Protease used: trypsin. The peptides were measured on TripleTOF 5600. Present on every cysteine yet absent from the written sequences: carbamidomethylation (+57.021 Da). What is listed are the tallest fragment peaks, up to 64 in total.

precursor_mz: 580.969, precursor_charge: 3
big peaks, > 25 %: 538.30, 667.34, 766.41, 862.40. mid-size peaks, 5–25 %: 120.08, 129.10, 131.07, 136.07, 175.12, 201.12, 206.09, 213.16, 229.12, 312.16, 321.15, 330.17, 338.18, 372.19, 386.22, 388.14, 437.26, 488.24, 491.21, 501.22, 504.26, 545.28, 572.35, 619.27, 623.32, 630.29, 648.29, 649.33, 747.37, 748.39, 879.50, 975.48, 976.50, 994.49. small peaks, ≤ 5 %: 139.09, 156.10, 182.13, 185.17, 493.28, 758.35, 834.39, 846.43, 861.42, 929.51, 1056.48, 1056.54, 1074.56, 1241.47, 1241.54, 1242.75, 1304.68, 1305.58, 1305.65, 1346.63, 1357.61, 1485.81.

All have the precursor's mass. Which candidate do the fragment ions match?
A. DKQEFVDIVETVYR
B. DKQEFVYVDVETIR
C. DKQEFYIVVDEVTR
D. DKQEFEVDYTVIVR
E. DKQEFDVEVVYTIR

Final answer: A, DKQEFVDIVETVYR. Match counts for b and y ions: 14 for A, 4 for B, 3 for C, 3 for D and 5 for E.

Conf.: probable
Peaks accounted for: 120.08: imm. F, 136.07: imm. Y, 175.12: y1, 213.16: internal IV, 338.18: y2, 372.19: b3, 437.26: y3, 488.24: b8^2, 491.21: internal EFVD, 538.30: y4, 630.29: b5-H2O, 648.29: b5, 649.33: y5-H2O, 667.34: y5, 747.37: b6, 748.39: y6-H2O, 766.41: y6, 862.40: b7, 879.50: y7, 975.48: b8, 976.50: y8-H2O, 1056.54: b9-H2O, 1074.56: b9